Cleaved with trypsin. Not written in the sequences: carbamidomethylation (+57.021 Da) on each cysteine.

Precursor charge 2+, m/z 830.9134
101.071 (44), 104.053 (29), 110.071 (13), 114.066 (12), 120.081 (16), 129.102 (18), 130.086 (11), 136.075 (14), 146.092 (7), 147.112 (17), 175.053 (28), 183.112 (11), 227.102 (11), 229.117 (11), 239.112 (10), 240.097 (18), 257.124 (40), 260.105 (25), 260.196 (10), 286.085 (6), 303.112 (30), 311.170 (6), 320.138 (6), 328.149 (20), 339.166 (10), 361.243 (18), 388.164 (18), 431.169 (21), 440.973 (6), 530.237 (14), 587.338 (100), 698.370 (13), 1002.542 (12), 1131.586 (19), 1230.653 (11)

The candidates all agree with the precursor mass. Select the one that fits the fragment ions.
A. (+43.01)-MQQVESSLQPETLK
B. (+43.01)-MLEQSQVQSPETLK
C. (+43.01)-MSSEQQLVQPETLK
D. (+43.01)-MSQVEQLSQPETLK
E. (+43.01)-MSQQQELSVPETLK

A - (+43.01)-MQQVESSLQPETLK.

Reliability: probable, 85%
Ion assignments: 147.112 y_1; 260.196 y_2; 361.243 y_3; 587.338 y_5; 1002.542 y_9; 1131.586 y_10; 1230.653 y_11; 175.053 b_1; 303.112 b_2; 431.169 b_3; 530.237 b_4; 129.102 y_1-H2O; 130.086 y_1-NH3; 698.370 y_6-NH3; 286.085 b_2-NH3; 227.102 int PE; 229.117 int VE; 257.124 int QQ; 328.149 int PET; 101.071 Q immonium; 104.053 M immonium